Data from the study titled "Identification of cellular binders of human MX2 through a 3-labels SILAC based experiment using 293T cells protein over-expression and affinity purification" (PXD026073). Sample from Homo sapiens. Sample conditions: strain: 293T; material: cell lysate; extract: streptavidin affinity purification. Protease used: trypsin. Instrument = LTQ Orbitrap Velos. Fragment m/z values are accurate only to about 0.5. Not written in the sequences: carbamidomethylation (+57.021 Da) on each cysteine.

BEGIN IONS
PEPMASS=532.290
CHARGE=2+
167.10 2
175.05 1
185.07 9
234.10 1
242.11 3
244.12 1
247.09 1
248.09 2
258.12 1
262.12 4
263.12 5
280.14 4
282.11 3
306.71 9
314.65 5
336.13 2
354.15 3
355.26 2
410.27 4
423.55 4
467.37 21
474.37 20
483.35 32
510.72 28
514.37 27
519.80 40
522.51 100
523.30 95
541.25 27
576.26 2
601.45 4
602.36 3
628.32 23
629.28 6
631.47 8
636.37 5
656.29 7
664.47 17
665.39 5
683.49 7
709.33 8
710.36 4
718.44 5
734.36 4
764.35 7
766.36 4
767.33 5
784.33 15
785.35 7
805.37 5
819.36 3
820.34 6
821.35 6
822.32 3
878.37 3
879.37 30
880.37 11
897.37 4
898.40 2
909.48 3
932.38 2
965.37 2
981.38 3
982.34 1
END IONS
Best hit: LR[+10.0083]QDLQDR[+10.0083], near certain, 99%
Monoisotopic mass: 1062.5685 Da; Share of listed intensity explained: 20%; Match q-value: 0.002; Protein: Nucleoprotein TPR (TPR, P12270); Residues: 1528-1535
Fragment assignments: 879.37 -> b7 | 541.25 -> y4 | 784.33 -> y6 | 880.37 -> b7 isotope | 185.07 -> y1 | 656.29 -> y5 | 764.35 -> b6 | 785.35 -> y6 isotope | 263.12 -> b2-17 | 767.33 -> y6-17 | 636.37 -> b5 | 280.14 -> b2 | 766.36 -> y6-18 | 282.11 -> y2-18 | 167.10 -> y1-18